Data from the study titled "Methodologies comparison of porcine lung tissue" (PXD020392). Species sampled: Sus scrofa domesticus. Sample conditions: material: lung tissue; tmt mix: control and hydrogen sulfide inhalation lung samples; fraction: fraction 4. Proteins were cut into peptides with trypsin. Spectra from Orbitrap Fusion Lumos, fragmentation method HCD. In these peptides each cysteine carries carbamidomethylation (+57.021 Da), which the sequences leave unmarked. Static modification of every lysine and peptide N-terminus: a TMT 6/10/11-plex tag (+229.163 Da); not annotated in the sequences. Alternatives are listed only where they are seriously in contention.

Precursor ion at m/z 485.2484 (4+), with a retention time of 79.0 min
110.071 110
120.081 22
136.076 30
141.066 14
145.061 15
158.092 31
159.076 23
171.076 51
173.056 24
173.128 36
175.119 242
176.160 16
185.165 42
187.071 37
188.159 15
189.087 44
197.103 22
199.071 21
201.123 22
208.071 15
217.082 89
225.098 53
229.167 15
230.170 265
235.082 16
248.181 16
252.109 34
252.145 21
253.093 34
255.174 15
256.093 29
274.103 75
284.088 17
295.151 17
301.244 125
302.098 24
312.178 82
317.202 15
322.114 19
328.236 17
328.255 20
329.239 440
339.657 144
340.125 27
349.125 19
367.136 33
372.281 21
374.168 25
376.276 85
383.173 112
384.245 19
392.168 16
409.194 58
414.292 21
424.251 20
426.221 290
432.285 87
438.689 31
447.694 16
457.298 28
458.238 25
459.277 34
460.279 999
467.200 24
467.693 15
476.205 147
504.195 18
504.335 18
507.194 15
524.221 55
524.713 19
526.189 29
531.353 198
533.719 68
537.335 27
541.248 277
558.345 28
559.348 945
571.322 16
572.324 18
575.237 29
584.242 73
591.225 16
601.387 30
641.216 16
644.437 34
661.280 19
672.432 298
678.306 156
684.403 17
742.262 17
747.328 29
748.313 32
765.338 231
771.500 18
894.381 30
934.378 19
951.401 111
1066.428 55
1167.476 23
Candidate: VMVIVTDGESHDNHR [99%]
Mods: only the fixed ones; Elemental formula: C78[13C]4H133N24[15N]O27S; Theoretical neutral mass: 1936.9628 Da; Precursor error: +0.9 ppm; Cleavages seen: 14 of 14; Order taken from the database: none
Peak assignments:
* 110.071 = H immonium
* 145.061 = internal DG-CO
* 158.092 = y1-NH3
* 159.076 = internal GE-CO
* 173.056 = internal DG
* 173.128 = internal VT-CO
* 175.119 = y1
* 187.071 = internal GE
* 189.087 = internal TD-CO
* 197.103 = internal SH-CO
* 199.071 = internal TD-H2O
* 201.123 = internal VT
* 217.082 = internal TD
* 225.098 = internal SH
* 230.170 = whole tag
* 252.109 = internal NH
* 253.093 = internal HD
* 256.093 = internal TDG-H2O
* 274.103 = internal TDG
* 284.088 = internal DGE-H2O
* 295.151 = y2-NH3
* 301.244 = a1
* 302.098 = internal DGE
* 312.178 = y2
* 322.114 = internal SHD-H2O
* 329.239 = b1
* 339.657 = y5++
* 340.125 = internal SHD
* 367.136 = internal HDN
* 374.168 = y6-H2O++
* 383.173 = y6++
* 409.194 = y3-NH3
* 426.221 = y3
* 432.285 = a2
* 438.689 = y7-H2O++
* 447.694 = y7++
* 460.279 = b2
* 467.200 = y8-H2O++
* 467.693 = y8-NH3++
* 476.205 = y8++
* 504.195 = internal HDNH
* 524.221 = y4-NH3
* 524.713 = y9-H2O++
* 531.353 = a3
* 533.719 = y9++
* 541.248 = y4
* 559.348 = b3
* 575.237 = y10-H2O++
* 584.242 = y10++
* 644.437 = a4
* 661.280 = y5-NH3
* 672.432 = b4
* 678.306 = y5
* 747.328 = y6-H2O
* 748.313 = y6-NH3
* 765.338 = y6
* 771.500 = b5
* 894.381 = y7
* 934.378 = y8-NH3
* 951.401 = y8
* 1066.428 = y9
* 1167.476 = y10